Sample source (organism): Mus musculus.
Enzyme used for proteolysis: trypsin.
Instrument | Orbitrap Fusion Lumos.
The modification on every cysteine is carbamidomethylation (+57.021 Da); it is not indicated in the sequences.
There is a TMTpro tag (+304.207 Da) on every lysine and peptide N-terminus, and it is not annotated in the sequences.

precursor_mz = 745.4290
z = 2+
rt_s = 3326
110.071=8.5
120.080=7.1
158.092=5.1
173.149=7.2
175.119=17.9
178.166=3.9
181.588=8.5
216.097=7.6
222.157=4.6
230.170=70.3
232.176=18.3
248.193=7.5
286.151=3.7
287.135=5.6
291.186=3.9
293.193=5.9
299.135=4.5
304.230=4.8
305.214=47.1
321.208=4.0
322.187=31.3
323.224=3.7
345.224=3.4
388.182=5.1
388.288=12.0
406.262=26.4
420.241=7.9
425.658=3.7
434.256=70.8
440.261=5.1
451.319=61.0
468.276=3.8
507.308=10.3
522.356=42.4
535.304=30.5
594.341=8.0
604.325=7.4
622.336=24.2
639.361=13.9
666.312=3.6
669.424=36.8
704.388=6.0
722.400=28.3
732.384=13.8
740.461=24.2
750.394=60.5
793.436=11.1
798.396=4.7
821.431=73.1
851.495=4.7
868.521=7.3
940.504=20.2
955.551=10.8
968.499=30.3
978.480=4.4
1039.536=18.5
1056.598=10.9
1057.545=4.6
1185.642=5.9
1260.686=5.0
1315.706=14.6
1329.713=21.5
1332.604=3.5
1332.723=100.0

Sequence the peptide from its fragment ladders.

Precursor record: m/z 745.4290 | charge 2+ | neutral mass 1488.843 Da.

Reading from the C-terminal end, the y series starts at water plus a proton (19.018):
y1 451.319: +432.301 = K(+304.21)
y2 522.356: +71.037 = A
y3 669.424: +147.068 = F
y4 740.461: +71.037 = A
y5 868.521: +128.060 = Q
y6 955.551: +87.030 = S
y7 1056.598: +101.047 = T
Step from the last y ion to MH+: 433.25 = E with the terminal +304.21

From the N-terminus, the b series, with one proton (1.007) as its origin:
b1 434.256: +433.249 = E with the terminal +304.21
b2 535.304: +101.048 = T
b3 622.336: +87.032 = S
b4 750.394: +128.058 = Q
b5 821.431: +71.037 = A
b6 968.499: +147.068 = F
b7 1039.536: +71.037 = A
Between the last b ion and the whole peptide (MH+ - H2O): 432.30 = K(+304.21)

matched_peptide = ETSQAFAK; calculated_mass = 1488.843 Da.

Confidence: very high, 99%
Ion assignments: 451.32 = y1, 522.36 = y2, 669.42 = y3, 740.46 = y4, 868.52 = y5, 955.55 = y6, 1056.60 = y7, 434.26 = b1, 535.30 = b2, 622.34 = b3, 750.39 = b4, 821.43 = b5, 968.50 = b6, 1039.54 = b7, 851.50 = y5-NH3, 604.33 = b3-H2O, 732.38 = b4-H2O, 406.26 = a1, 507.31 = a2, 594.34 = a3, 722.40 = a4, 793.44 = a5, 940.50 = a6, 216.10 = internal SQ, 287.14 = internal SQA, 388.18 = internal TSQA, 120.08 = immonium F, 305.21 = tag ion